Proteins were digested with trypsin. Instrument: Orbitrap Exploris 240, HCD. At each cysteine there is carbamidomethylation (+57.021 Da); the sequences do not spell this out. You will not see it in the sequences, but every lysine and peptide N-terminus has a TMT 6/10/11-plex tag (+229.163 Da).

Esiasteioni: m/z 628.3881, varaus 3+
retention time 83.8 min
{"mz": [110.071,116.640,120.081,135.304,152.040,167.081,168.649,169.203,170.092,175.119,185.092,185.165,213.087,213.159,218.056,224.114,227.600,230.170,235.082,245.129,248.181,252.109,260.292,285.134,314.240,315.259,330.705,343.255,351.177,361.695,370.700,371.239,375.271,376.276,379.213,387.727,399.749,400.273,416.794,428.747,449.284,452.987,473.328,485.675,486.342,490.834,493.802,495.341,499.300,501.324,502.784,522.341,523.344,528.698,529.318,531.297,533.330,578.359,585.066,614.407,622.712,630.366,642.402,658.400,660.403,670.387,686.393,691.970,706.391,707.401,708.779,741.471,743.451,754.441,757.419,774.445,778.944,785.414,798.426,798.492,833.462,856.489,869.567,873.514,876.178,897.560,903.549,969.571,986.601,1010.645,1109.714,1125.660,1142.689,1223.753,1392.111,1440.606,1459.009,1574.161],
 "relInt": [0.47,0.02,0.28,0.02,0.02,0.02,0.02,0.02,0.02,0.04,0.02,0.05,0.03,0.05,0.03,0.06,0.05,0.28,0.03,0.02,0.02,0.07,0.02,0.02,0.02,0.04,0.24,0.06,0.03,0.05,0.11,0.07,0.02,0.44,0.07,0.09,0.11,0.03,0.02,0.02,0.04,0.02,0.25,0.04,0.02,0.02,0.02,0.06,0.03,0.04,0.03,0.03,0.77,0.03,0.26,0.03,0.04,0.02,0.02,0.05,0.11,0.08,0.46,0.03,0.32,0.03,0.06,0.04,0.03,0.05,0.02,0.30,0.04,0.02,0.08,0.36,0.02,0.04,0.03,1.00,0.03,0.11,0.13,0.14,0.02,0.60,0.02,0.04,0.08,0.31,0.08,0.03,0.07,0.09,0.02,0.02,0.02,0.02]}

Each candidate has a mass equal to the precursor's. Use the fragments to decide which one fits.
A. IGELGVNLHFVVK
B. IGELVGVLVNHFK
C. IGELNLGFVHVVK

B, i.e. IGELVGVLVNHFK.

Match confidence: confident, 99%
Peak assignments: 110.071 (immonium H), 120.081 (immonium F), 185.165 (internal-LV-28), 213.159 (internal-LV), 224.114 (internal-NH-28), 230.170 (tag ion), 252.109 (internal-NH), 285.134 (internal-HF), 315.259 (a1), 330.705 (y3^2), 343.255 (b1), 351.177 (internal-VNH), 376.276 (y1), 379.213 (y4-17^2), 387.727 (y4^2), 400.273 (b2), 428.747 (y5-17^2), 493.802 (y6^2), 501.324 (a3), 523.344 (y2), 529.318 (b3), 614.407 (a4), 622.712 (prec-17^3), 642.402 (b4), 660.403 (y3), 741.471 (b5), 754.441 (b12^2), 757.419 (y4-17), 774.445 (y4), 798.492 (b6), 856.489 (y5-17), 869.567 (a7), 873.514 (y5), 897.560 (b7), 969.571 (y6-17), 986.601 (y6), 1010.645 (b8), 1109.714 (b9), 1125.660 (y8-17), 1142.689 (y8), 1223.753 (b10)